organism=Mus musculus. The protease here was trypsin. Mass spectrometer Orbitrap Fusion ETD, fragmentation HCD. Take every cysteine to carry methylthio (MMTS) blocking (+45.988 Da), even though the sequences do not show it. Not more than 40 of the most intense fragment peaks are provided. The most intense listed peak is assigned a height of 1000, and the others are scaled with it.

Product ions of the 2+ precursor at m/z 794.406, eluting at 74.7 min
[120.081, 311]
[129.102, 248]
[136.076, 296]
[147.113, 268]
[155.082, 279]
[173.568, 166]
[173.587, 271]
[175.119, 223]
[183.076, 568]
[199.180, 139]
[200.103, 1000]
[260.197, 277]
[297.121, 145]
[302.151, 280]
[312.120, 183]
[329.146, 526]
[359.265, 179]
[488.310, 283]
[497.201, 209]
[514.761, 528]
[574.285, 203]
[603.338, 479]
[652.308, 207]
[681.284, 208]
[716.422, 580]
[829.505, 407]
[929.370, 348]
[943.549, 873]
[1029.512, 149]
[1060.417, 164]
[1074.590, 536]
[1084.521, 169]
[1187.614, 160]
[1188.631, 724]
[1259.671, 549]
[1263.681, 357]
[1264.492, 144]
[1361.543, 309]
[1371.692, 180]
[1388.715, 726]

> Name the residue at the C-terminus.
K = lysine.

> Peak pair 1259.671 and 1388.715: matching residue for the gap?
They sit 129.044 apart, and that matches glutamate (E) (residue mass 129.043).

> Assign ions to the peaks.
| m/z | ion |
|---|---|
| 147.113 | y1 +K |
| 260.197 | y2 +L |
| 359.265 | y3 +V |
| 488.310 | y4 +E |
| 603.338 | y5 +D |
| 716.422 | y6 +L |
| 829.505 | y7 +L |
| 943.549 | y8 +N |
| 1074.590 | y9 +M |
| 1188.631 | y10 +N |
| 1259.671 | y11 +A |
| 1388.715 | y12 +E |
| 200.103 | b2 +AQ |
| 329.146 | b3 +E |
| 129.102 | y1-H2O |
| 1371.692 | y12-NH3 |
| 183.076 | b2-NH3 |
| 312.120 | b3-NH3 |
| 497.201 | b5-NH3 |

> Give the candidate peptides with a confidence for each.
AQEANMNLLDEVLK
Est. probability: 0.99

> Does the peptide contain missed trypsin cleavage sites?
Zero missed sites.

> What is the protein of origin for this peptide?
Alpha-aminoadipic semialdehyde synthase, mitochondrial (Aass, Q99K67), residues 115 to 128.